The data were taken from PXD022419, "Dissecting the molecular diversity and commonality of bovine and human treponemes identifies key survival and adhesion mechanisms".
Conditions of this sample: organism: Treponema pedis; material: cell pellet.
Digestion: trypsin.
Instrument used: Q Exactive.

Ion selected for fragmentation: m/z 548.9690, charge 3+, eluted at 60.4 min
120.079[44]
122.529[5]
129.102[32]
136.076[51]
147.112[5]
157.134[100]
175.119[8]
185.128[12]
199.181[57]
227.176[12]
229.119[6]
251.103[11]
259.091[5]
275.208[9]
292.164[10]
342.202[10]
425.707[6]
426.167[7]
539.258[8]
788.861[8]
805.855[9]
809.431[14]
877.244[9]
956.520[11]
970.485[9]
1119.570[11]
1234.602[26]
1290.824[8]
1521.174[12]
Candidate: ALIIDYFIEEYKK
Probability correct: 99%
Chemical formula: C80H121N15O22
Calculated mass: 1643.8811 Da
Intensity explained: 82%
Bonds covered: 7 of 12
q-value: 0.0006
Measured neutral mass: 1643.885 Da
Peak identities: imm(F) 120.079, y1-H2O 129.102, imm(Y) 136.076, y1 147.112, a2 157.134, b2 185.128, LI-CO internal 199.181, LI internal 227.176, ID internal 229.119, EE internal 259.091, y2 275.208, YK internal 292.164, IID internal 342.202, DYF internal 426.167, y6 809.431, y7 956.520, y8 1119.570, y9 1234.602